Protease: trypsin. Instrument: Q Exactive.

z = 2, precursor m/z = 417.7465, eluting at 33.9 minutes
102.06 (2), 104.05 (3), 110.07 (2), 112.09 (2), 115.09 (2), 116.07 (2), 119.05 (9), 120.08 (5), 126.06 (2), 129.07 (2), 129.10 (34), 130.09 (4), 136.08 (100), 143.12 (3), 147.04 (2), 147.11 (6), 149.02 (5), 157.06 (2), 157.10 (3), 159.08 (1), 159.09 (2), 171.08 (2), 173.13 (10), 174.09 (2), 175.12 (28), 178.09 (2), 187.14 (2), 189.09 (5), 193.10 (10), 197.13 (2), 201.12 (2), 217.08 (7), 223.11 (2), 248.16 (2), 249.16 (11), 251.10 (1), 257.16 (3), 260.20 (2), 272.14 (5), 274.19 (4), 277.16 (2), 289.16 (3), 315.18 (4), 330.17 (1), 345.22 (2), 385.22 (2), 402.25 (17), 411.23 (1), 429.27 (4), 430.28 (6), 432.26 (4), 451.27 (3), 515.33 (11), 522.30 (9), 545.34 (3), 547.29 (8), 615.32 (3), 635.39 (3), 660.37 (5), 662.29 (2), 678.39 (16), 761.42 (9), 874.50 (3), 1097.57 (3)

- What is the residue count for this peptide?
  7 amino acid residues.

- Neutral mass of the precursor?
  833.478 Da; that is (m/z − 1.00728) times 2.

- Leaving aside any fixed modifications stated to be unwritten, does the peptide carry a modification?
  None.

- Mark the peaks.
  {"y1": 175.12, "y2": 289.16, "y3": 402.25, "y4": 515.33, "y5": 678.39, "b2": 157.10, "b6": 660.37, "y2-NH3": 272.14, "y3-NH3": 385.22, "a2": 129.10, "int. YI-CO": 249.16, "int. YI": 277.16, "immonium R-NH3": 112.09, "immonium Y": 136.08}

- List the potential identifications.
  GVYIINR (99%)
Likely co-fragmented peptide: MKDTLIDSAVR, charge 3, m/z 416.89; its peaks: y2 274.19, y3 345.22, y4 432.26, y5 547.29, y8 874.50